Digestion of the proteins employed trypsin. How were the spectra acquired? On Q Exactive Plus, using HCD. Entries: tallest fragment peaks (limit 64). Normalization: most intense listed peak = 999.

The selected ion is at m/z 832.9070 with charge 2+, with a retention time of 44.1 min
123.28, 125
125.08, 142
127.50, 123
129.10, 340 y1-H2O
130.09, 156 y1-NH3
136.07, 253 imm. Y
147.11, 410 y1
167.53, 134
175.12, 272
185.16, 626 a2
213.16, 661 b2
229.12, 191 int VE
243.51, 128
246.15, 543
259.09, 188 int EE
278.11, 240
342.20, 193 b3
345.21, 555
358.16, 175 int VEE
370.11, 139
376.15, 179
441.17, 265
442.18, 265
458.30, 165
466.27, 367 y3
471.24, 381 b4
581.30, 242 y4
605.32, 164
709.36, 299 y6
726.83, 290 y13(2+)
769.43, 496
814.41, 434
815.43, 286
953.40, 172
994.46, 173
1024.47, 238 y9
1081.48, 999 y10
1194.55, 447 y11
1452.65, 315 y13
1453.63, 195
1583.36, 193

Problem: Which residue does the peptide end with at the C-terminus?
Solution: Lysine [K].

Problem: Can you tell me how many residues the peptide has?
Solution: Residues: 15.

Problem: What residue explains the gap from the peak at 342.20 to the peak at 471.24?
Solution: A gap of 129.04 fits glutamate (E), residue mass 129.04.

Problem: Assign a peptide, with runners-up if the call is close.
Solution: IVEELGGEQ[Deamidated]GADRYK
Confidence in the match: 95%
Also possible: n/a

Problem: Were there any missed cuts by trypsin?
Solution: After R13; 1 in total.

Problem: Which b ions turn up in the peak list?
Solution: b2, b3 and b4.

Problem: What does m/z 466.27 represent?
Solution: m/z 466.27, ion y3, the last 3 residues (RYK), charge 1+.